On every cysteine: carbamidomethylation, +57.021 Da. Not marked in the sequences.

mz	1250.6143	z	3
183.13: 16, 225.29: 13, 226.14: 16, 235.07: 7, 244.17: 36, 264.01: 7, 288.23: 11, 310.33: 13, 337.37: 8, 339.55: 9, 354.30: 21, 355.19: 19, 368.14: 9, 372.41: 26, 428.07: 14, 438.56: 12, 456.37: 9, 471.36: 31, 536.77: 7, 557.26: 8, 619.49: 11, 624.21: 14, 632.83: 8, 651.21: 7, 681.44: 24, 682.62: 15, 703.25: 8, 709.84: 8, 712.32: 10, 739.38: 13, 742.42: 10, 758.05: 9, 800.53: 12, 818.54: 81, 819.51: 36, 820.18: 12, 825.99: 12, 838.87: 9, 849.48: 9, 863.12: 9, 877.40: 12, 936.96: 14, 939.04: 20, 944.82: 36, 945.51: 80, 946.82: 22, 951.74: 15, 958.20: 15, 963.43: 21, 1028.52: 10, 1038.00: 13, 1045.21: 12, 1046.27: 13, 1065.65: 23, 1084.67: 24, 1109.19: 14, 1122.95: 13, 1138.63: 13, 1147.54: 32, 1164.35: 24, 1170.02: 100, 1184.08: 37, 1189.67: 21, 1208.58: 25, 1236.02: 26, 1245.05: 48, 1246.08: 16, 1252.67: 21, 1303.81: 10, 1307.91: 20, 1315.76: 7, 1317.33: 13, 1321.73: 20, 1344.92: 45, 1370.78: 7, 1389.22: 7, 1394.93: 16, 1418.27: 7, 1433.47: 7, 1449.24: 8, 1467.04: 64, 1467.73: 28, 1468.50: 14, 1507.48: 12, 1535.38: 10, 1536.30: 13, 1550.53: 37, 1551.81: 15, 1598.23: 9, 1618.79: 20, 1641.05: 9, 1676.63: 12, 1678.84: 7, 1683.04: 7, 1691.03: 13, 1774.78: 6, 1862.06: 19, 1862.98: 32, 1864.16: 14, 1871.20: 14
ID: SPQNSHSHSTPSSSVRPN[Deamidated]SPSPTALAFGDHPIVQPK, probability 0.80
Measured neutral mass: 3748.821 Da
Explained peaks: 226.14 y2-H2O, 244.17 y2, 354.30 y3-H2O, 471.36 y4, 624.21 b12++, 651.21 b6, 681.44 y6, 800.53 y7-H2O, 818.54 y7, 819.51 y7 13C, 838.87 b16++, 944.82 b18++, 1038.00 y20++, 1170.02 b34+++, 1208.58 y11 or y23++, 1321.73 y12, 1394.93 y27++, 1467.04 b29++, 1535.38 b30++, 1550.53 y30++, 1618.79 y31++, 1862.06 y18

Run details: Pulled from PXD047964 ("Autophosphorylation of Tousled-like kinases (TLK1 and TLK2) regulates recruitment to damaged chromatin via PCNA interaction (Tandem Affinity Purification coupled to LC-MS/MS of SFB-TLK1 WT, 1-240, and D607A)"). The sample analysed here came from Homo sapiens. Sample conditions: strain: HEK293T; material: cells; treatment: tandem affinity purification with SFB-TLK1 bait; extract: streptavidin and S-protein affinity purified complexes. The sample was digested using trypsin. MS instrument: Orbitrap Fusion Lumos. Fragment tolerance: 0.5 m/z.